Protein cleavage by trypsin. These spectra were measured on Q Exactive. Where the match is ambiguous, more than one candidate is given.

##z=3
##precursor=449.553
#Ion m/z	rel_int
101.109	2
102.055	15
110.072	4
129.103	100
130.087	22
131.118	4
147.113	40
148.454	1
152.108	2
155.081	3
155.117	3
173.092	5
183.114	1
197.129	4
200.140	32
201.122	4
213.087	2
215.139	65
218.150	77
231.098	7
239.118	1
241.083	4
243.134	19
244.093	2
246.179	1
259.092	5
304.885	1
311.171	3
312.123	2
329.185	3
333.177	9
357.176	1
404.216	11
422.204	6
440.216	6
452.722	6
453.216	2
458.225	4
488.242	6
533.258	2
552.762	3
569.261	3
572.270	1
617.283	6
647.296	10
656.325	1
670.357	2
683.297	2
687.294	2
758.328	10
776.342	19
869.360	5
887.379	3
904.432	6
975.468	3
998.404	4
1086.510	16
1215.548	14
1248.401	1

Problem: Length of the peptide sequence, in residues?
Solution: The peptide has 12 residues.

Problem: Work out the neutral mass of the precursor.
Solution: Using (m/z − 1.00728) × 3, the mass is 1345.637 Da.

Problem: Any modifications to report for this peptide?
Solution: No modifications to list.

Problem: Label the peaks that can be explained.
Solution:
m/z 147.11: y(1)
m/z 218.15: y(2)
m/z 333.18: y(3)
m/z 404.22: y(4)
m/z 533.26: y(5)
m/z 647.30: y(6)
m/z 776.34: y(7)
m/z 904.43: y(8)
m/z 452.72: y(8)++
m/z 975.47: y(9)
m/z 488.24: y(9)++
m/z 552.76: y(10)++
m/z 617.28: y(11)++
m/z 243.13: b(2)
m/z 129.10: y(1)-H2O
m/z 130.09: y(1)-NH3
m/z 200.14: y(2)-H2O
m/z 201.12: y(2)-NH3
m/z 758.33: y(7)-H2O
m/z 1086.51: y(10)-H2O
m/z 1215.55: y(11)-H2O
m/z 215.14: a(2)
m/z 231.10: int. EE-CO
m/z 241.08: int. EE-H2O
m/z 244.09: int. EN
m/z 259.09: int. EE
m/z 311.17: int. EAK-H2O
m/z 329.19: int. EAK
m/z 458.23: int. EEAK
m/z 101.11: immonium K
m/z 102.06: immonium E

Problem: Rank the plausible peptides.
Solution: LEEAKENEADAK [99%]

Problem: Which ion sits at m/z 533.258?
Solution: The signal at m/z 533.258 is annotated y(5): the last 5 residues (EADAK), charge 1+.

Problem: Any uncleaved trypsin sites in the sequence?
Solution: Yes, 1: after K5.

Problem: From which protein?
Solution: Trigger factor (tig, P80698), residues 276 to 287.

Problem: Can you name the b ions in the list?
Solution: b2.